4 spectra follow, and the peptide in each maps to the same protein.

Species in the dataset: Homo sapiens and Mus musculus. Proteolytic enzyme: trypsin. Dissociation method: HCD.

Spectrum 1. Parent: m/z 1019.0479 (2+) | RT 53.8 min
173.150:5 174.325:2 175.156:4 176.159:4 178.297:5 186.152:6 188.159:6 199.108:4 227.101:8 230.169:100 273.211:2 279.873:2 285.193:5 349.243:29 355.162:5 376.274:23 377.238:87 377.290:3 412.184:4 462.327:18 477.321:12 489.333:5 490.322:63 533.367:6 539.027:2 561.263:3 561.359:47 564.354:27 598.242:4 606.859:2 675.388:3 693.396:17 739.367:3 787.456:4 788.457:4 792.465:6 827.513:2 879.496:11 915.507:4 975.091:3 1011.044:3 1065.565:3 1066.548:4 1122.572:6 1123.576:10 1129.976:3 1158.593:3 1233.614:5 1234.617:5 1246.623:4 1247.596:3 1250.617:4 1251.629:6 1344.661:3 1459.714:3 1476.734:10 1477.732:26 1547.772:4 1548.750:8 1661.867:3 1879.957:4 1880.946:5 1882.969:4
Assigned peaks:
376.274: y1
477.321: y2
564.354: y3
693.396: y4
792.465: y5
879.496: y6
1065.565: y8
1122.572: y9
1476.734: y12
1547.772: y13
377.238: b1
490.322: b2
561.359: b3
787.456: b5
915.507: b6
1158.593: b9
675.388: y4-H2O
1233.614: y10-NH3
1459.714: y12-NH3
349.243: a1
462.327: a2
533.367: a3
199.108: PE-CO internal
227.101: PE internal
355.162: PEQ internal
412.184: PEQG internal
598.242: PEQGGE internal
230.169: intact tag
788.457: b5 13C
1234.617: y10-NH3 13C
Candidate peptides:
- (tmt)-FIAPEQGGESVESTK(tmt), 99%

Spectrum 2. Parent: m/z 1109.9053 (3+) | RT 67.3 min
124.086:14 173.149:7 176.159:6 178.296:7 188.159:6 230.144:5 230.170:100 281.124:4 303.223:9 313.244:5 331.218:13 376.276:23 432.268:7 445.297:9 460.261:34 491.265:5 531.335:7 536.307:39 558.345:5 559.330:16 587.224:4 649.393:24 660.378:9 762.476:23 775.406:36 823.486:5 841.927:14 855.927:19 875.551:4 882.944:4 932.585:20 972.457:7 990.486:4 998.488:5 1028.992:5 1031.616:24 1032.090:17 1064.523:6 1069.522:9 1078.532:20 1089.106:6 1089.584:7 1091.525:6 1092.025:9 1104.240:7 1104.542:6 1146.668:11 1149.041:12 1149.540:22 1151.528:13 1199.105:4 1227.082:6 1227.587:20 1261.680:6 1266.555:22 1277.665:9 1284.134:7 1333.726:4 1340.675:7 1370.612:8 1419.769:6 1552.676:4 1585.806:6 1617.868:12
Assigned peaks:
376.276: y1
536.307: y2
649.393: y3
762.476: y4
875.551: y5
932.585: y6
1146.668: y8
1419.769: y11
1617.868: y13
1089.106: y16++
331.218: b1
460.261: b2
559.330: b3
660.378: b4
775.406: b5
1151.528: b9
1266.555: b10
855.927: b12++
998.488: b15++
1091.525: b17++
1149.041: b18++
1227.082: b20++
303.223: a1
432.268: a2
531.335: a3
1104.240: precursor-NH3+++
445.297: SK(tmt) internal
230.170: intact tag
1092.025: b17++ 13C
1149.540: b18++ 13C
Candidate peptides:
- (tmt)-TEVTDSSSDDSK(tmt)PTSADDVGILIC(cam)K(tmt), 99%

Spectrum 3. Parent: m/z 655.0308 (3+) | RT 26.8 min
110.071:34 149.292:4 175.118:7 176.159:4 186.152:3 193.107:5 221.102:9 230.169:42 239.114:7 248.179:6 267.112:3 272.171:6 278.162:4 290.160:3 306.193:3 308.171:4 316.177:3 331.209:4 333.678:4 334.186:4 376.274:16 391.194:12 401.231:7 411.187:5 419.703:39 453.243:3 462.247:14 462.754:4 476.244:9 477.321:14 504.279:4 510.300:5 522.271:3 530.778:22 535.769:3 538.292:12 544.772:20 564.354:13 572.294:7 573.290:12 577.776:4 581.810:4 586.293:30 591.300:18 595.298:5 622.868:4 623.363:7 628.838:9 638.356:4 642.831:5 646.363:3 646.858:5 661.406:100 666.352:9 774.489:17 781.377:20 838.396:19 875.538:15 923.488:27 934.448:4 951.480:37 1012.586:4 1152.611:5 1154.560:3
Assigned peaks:
376.274: y1
477.321: y2
564.354: y3
661.406: y4
331.209: y4++
774.489: y5
875.538: y6
1012.586: y7
401.231: b2
538.292: b3
666.352: b4
333.678: b4++
781.377: b5
391.194: b5++
838.396: b6
419.703: b6++
951.480: b7
476.244: b7++
544.772: b8++
595.298: b9++
411.187: b6-NH3++
934.448: b7-NH3
535.769: b8-H2O++
586.293: b9-H2O++
642.831: b10-H2O++
510.300: a3
638.356: a4
923.488: a7
221.102: HT-H2O internal
239.114: HT internal
308.171: GLH internal
110.071: immonium H
230.169: intact tag
Candidate peptides:
- (tmt)-GNHQDGLHTLPSTK(tmt), 99%

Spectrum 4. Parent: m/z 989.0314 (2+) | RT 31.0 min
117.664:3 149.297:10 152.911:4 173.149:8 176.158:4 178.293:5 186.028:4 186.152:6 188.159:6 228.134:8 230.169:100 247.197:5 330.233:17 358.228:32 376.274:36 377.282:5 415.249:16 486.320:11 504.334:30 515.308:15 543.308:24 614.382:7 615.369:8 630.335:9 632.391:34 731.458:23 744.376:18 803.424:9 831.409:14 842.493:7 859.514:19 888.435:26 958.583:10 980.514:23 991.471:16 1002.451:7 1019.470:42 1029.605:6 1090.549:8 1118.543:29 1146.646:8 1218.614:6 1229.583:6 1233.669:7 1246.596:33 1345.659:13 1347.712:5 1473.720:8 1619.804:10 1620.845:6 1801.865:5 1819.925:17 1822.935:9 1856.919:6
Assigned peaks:
376.274: y1
504.334: y2
632.391: y3
731.458: y4
859.514: y5
958.583: y6
1146.646: y8
1233.669: y9
1347.712: y10
1619.804: y13
358.228: b1
415.249: b2
543.308: b3
630.335: b4
744.376: b5
831.409: b6
888.435: b7
1019.470: b8
1118.543: b9
1246.596: b10
1345.659: b11
1473.720: b12
486.320: y2-H2O
614.382: y3-H2O
615.369: y3-NH3
842.493: y5-NH3
1002.451: b8-NH3
1229.583: b10-NH3
330.233: a1
515.308: a3
991.471: a8
1090.549: a9
980.514: precursor-NH3++
228.134: VQ internal
230.169: intact tag
Candidate peptides:
- (tmt)-QGQSNSGMVQVQQK(tmt), 99%

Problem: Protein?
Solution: Bromodomain PHD finger transcription factor (Bptf, A2A654, Mus musculus).